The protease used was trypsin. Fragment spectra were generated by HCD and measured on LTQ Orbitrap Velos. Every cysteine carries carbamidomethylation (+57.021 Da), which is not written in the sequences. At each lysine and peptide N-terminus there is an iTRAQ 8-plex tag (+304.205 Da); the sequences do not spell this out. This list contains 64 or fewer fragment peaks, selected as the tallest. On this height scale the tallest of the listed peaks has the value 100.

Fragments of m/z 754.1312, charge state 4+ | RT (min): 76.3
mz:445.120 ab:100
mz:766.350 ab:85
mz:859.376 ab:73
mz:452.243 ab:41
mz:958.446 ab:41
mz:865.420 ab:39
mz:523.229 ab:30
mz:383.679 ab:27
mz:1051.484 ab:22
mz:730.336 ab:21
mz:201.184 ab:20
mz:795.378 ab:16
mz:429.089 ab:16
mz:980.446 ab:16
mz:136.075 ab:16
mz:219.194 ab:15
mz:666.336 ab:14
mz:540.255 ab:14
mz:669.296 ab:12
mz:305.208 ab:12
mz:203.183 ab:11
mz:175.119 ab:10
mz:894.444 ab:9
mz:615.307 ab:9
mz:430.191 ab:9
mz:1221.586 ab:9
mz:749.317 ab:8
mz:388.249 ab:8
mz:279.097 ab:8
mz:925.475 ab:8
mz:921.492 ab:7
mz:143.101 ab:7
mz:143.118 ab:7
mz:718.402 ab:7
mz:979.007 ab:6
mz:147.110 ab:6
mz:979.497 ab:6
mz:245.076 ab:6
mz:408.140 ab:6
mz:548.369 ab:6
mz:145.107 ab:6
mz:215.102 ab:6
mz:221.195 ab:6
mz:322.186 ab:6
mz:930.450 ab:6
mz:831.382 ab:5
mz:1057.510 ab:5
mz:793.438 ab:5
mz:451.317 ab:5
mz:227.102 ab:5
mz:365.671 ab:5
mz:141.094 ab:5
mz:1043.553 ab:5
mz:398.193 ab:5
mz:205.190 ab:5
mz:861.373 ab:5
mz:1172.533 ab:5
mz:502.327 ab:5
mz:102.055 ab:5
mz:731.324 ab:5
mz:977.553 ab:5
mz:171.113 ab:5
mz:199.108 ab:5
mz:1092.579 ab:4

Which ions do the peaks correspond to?
175.119 (y1), 322.186 (y2), 540.255 (y3), 669.296 (y4), 766.350 (y5), 383.679 (y5 2+), 865.420 (y6), 980.446 (y7), 1051.484 (y8), 1221.586 (y10), 921.492 (y13 2+), 979.007 (y14 2+), 452.243 (b1), 615.307 (b2), 730.336 (b3), 859.376 (b4), 958.446 (b5), 1057.510 (b6), 1172.533 (b7), 925.475 (b11 2+), 523.229 (y3-NH3), 749.317 (y5-NH3), 666.336 (b3-CH4SO), 795.378 (b4-CH4SO), 894.444 (b5-CH4SO), 831.382 (a4), 930.450 (a5), 143.118 (int. GI-CO), 171.113 (int. GI), 199.108 (int. PE-CO), 215.102 (int. VD), 227.102 (int. PE), 245.076 (int. DE), 279.097 (int. YD), 408.140 (int. YDE), 102.055 (Imm-E), 136.075 (Imm-Y), 305.208 (cleaved tag), 979.497 (y14 2+ M+1)

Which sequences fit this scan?
1. M[Oxidation]YDEVVDTSKGIADVPEW[Dioxidation]FR: strong, 90%

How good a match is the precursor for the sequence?
The mass error is -1.4 ppm, as the calculated m/z is 754.1323.

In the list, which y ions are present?
y1, y2, y3, y4, y5, y6, y7, y8, y10, y13 and y14.

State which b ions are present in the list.
b1, b2, b3, b4, b5, b6, b7 and b11.

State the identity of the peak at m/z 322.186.
It is y2 at m/z 322.186: the last 2 residues (FR), charge 1+.